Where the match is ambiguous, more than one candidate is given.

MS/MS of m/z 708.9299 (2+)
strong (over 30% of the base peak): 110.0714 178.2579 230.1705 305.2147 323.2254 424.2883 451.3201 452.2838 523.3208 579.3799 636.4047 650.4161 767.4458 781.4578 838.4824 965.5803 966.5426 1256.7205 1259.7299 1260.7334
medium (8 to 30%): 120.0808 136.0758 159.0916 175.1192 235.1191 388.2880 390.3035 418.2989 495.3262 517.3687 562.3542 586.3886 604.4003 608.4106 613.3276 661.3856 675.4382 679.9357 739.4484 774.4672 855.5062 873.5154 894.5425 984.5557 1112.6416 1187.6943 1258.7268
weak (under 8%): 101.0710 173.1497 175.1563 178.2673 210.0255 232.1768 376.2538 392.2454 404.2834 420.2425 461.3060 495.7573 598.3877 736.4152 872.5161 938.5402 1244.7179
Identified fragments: imm(Q) = 101.0710 | imm(F) = 120.0808 | intact tag = 305.2147 | a1 = 424.2883 | y1 = 451.3201 | b1 = 452.2838 | a2 = 495.3262 | b2 = 523.3208 | y2-NH3 = 562.3542 | y2 = 579.3799 | a3 = 608.4106 | b3 = 636.4047 | y3 = 650.4161 | a4 = 739.4484 | b4 = 767.4458 | y4 = 781.4578 | b5 = 838.4824 | y5 = 894.5425 | y6 = 965.5803 | b6 = 966.5426
Peptide candidates:
1. [TMTpro]-FALMAQK[TMTpro] (99%)
Theoretical neutral mass: 1415.8456 Da
Precursor mass error: -0.2 ppm
Matched intensity: 54%
Protein's organism: Mus musculus
Order taken from the database: none

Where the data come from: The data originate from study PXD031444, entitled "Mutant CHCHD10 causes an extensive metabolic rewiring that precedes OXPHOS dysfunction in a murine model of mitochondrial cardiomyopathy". The biological source of the sample is Mus musculus. The sample: material: heart. The protease here was trypsin. Fragment spectra were generated by HCD and measured on Orbitrap Fusion Lumos.